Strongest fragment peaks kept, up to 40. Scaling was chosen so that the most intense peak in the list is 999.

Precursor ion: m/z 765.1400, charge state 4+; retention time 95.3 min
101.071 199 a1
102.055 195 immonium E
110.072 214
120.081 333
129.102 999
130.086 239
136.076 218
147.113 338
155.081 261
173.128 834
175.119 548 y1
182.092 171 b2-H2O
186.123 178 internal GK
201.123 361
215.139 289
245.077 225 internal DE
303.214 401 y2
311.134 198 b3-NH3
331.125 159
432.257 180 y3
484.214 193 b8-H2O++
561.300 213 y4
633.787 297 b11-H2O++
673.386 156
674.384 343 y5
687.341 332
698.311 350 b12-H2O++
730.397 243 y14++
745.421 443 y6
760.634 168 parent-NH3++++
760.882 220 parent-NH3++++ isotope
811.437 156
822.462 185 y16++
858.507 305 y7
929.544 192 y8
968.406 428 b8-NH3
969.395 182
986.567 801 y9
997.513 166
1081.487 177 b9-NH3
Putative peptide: QAQQERDELADEIANSSGKGALALEEKR via the M+1 peak
Chance of being right: 0.85
Not ruled out: none in contention
Modifications: none
Chemical formula: C125H210N40O49
Calculated mass: 3055.5170 Da
Matched intensity: 57%
Observed mass: 3056.531 Da (M+1 peak)

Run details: Biological source: Homo sapiens. The digestion used trypsin. MS/MS fragmentation: HCD.